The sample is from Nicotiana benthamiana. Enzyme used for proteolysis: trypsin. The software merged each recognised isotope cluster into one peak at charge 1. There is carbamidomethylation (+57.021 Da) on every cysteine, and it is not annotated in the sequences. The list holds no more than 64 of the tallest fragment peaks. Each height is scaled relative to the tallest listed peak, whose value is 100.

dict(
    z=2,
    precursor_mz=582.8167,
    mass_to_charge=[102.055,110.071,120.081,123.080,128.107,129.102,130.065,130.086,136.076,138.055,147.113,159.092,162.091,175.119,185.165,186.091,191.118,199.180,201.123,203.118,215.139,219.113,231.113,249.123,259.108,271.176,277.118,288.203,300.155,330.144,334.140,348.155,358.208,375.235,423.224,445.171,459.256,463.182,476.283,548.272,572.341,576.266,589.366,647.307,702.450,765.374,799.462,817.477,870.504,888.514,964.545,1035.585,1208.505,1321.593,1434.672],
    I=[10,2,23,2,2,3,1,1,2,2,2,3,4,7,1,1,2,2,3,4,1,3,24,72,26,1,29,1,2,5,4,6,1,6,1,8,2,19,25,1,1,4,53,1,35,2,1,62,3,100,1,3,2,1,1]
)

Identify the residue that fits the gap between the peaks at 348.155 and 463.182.
The observed gap, 115.027, agrees with the residue mass of aspartate (D), 115.027.

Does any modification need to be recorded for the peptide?
Yes, report acetylation on the N-terminus.

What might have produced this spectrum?
(ac)-SFADIITSIR
Match confidence: 85%

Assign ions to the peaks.
102.055 [a1]; 120.081 [imm(F)]; 175.119 [y1]; 191.118 [FA-CO internal]; 201.123 [SI internal]; 215.139 [IT internal]; 219.113 [FA internal]; 249.123 [a2]; 259.108 [b2-H2O]; 271.176 [y2-NH3]; 277.118 [b2]; 288.203 [y2]; 300.155 [ADI internal]; 330.144 [b3-H2O]; 334.140 [FAD internal]; 348.155 [b3]; 358.208 [y3-NH3]; 375.235 [y3]; 445.171 [b4-H2O]; 459.256 [y4-NH3]; 463.182 [b4]; 476.283 [y4]; 548.272 [a5]; 572.341 [y5-NH3]; 576.266 [b5]; 589.366 [y5]; 702.450 [y6]; 799.462 [y7-H2O]; 817.477 [y7]; 870.504 [y8-H2O]; 888.514 [y8]; 1035.585 [y9]